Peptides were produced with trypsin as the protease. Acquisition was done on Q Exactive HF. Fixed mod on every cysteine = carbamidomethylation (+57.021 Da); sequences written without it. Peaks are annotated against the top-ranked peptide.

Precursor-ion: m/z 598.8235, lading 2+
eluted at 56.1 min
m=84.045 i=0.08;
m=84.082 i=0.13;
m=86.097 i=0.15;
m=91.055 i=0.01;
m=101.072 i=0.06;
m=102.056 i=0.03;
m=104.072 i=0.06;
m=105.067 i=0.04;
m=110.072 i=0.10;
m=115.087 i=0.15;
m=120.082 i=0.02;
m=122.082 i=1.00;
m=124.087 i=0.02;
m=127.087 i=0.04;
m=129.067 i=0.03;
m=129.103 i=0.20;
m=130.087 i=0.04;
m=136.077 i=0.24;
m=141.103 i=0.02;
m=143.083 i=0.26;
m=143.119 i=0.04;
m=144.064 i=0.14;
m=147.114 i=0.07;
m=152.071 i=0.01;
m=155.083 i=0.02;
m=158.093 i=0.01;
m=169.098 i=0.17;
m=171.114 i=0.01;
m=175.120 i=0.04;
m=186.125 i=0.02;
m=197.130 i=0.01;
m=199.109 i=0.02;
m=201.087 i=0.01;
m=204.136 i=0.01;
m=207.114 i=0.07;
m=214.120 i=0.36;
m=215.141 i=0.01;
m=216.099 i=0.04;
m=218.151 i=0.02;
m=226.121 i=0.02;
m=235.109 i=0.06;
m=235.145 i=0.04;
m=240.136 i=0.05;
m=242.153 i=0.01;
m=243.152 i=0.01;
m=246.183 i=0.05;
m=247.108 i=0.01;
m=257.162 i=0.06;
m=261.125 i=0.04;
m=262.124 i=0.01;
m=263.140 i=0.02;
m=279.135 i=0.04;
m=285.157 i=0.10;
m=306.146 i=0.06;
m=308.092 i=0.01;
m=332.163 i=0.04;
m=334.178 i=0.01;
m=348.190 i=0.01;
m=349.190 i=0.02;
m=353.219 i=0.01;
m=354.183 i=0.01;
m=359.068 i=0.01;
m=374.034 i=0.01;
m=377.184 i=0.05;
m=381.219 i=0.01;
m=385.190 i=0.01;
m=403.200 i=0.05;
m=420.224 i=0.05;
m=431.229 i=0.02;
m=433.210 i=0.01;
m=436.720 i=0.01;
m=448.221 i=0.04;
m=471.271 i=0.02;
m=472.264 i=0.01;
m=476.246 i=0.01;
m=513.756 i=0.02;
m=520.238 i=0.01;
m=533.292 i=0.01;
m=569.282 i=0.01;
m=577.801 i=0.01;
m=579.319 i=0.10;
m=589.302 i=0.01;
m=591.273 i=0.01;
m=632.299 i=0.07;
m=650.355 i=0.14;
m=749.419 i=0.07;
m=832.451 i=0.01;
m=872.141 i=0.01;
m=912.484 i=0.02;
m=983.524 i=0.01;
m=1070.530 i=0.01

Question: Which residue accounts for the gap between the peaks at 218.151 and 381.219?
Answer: Gap of 163.068 observed, consistent with residue mass 163.063 for tyrosine (Y).

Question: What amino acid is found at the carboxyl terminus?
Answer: K (lysine).

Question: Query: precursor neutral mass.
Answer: It comes to 1195.632 Da, via (m/z − 1.00728) × 2.

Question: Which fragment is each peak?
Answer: 147.114 y1+; 218.151 y2+; 381.219 y3+; 579.319 y5+; 650.355 y6+; 749.419 y7+; 912.484 y8+; 983.524 y9+; 143.083 b2+; 214.120 b3+; 285.157 b4+; 448.221 b5+; 129.103 y1-H2O+; 130.087 y1-NH3+; 115.087 a2+; 186.125 a3+; 257.162 a4+; 420.224 a5+; 306.146 int(AAY); 334.178 int(AYV); 377.184 int(AAAY); 431.229 int(YVAP); 433.210 int(APTY); 84.082 K-NH3 immonium; 136.077 Y immonium

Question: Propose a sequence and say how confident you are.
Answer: AAAAYVAPTYAK 0.99